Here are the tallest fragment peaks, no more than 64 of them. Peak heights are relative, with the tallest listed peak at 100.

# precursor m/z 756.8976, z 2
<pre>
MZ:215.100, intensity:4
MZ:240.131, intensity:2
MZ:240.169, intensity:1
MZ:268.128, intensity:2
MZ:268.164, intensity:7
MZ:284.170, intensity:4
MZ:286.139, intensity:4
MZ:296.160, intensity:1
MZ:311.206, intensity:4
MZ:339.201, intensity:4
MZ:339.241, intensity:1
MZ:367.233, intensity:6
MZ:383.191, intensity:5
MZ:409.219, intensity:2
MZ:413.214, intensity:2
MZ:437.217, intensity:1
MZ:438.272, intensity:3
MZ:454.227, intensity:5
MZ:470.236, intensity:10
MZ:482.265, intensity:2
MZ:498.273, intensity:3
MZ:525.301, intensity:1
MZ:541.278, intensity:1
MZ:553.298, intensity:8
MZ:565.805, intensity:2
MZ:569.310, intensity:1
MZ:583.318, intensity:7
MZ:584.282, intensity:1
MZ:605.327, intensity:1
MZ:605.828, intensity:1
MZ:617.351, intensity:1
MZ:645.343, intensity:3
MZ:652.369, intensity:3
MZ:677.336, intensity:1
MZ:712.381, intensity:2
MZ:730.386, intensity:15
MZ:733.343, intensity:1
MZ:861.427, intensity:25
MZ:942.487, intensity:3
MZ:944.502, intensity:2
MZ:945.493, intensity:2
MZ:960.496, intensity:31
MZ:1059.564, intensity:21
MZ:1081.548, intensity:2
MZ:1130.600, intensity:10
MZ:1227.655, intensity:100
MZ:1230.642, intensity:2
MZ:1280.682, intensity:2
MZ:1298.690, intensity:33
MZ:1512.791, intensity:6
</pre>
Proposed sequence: DVAPAVVMFLGEHK, 0.99
Modifications: none | Chemical formula: C69H109N17O19S | Bonds covered: 11 of 13 | Protein: Outer membrane protein beta-barrel domain-containing protein (Fjoh_1311, A5FKD0) | Protein positions: 136-149 | Termini: one end was not made by the enzyme | Order not shown by the fragments: D1-V2, H13-K14
Fragment assignments: 284.170 (y2 +HK), 413.214 (y3 +E), 470.236 (y4 +G), 583.318 (y5 +L), 730.386 (y6 +F), 861.427 (y7 +M), 960.496 (y8 +V), 1059.564 (y9 +V), 1130.600 (y10 +A), 565.805 (y10++), 1227.655 (y11 +P), 1298.690 (y12 +A), 215.100 (b2 +DV), 286.139 (b3 +A), 383.191 (b4 +P), 454.227 (b5 +A), 553.298 (b6 +V), 652.369 (b7 +V), 712.381 (y6-H2O), 942.487 (y8-H2O), 605.327 (y11-H2O++), 1280.682 (y12-H2O), 268.128 (b3-H2O), 525.301 (a6), 1512.791 (prec), 268.164 (VAP internal), 339.201 (VAPA internal), 367.233 (PAVV internal), 498.273 (PAVVM internal), 645.343 (PAVVMF internal), 605.828 (y11-H2O++ isotope)

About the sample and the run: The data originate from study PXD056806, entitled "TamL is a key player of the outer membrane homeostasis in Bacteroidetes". The sample derives from Flavobacterium johnsoniae. Sample details: medium: CYE medium. Enzymatic digestion was performed using trypsin. Measurements were performed with timsTOF Pro as the instrument.